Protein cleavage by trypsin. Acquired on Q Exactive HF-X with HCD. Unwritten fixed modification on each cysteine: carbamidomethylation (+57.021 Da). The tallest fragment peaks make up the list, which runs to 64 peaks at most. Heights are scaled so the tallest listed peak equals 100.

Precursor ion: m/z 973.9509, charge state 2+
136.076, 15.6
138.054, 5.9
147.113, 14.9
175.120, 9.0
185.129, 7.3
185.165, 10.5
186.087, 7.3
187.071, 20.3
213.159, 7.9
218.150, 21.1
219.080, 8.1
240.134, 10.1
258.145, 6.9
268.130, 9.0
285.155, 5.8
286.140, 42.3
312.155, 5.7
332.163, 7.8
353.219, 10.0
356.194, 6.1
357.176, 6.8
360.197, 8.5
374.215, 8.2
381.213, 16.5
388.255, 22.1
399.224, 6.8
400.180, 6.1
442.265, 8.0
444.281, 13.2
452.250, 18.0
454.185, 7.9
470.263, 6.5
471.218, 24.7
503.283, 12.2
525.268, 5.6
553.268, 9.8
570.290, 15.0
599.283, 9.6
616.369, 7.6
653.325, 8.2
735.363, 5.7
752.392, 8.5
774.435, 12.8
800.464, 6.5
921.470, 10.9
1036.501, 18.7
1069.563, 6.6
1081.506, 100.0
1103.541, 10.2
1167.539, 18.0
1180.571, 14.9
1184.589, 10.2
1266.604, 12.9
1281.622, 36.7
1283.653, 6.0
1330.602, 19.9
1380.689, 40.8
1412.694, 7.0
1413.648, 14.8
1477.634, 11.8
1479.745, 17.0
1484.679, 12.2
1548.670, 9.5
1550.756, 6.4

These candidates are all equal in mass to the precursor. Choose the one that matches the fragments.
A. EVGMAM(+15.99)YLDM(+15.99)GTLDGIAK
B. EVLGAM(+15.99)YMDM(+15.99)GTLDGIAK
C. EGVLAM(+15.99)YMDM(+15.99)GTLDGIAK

Best fit: C
Matched b and y ions stand at 9 for A, 14 for B and 16 for C.

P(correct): 0.99
Labelled peaks:
147.113 y1 +K
218.150 y2 +A
388.255 y4 +GI
503.283 y5 +D
616.369 y6 +L
774.435 y8 +GT
921.470 y9 +M(+15.99)
1036.501 y10 +D
1167.539 y11 +M
1330.602 y12 +Y
1477.634 y13 +M(+15.99)
1548.670 y14 +A
187.071 b2 +EG
286.140 b3 +V
399.224 b4 +L
470.263 b5 +A
1103.541 y11-CH4SO
1266.604 y12-CH4SO
1413.648 y13-CH4SO
1484.679 y14-CH4SO
268.130 b3-H2O
381.213 b4-H2O
452.250 b5-H2O
599.283 b6-H2O
258.145 a3
442.265 a5
332.163 internal LAM(+15.99)
357.176 internal DGIA
136.076 imm(Y)